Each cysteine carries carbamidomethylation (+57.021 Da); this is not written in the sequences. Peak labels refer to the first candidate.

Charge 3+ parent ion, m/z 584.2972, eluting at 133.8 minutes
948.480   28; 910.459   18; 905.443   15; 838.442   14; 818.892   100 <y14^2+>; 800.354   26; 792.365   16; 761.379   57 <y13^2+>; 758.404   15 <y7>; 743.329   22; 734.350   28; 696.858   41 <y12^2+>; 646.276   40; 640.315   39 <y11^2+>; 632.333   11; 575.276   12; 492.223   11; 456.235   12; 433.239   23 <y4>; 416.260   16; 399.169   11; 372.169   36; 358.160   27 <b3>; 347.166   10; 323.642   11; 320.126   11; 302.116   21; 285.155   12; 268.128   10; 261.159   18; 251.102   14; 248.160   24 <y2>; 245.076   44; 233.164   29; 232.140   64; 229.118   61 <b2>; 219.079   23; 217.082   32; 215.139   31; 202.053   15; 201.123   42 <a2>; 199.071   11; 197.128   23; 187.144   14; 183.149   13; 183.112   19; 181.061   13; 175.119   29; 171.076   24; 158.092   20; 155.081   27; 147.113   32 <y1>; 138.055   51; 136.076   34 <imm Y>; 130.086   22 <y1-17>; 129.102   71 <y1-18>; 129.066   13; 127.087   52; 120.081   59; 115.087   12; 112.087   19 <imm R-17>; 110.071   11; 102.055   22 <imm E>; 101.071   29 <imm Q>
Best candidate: IDELDYSRPLDGQTK with an M+1 precursor (prob. 90%)
Formula: C75H120N20O28 | Theoretical neutral mass: 1748.8581 Da | Intensity explained: 39% | Cleavages seen: 8 of 14 | Observed mass: 1749.870 Da (M+1 peak)

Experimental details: Digestion enzyme: trypsin. The mass spectrometer was Q Exactive.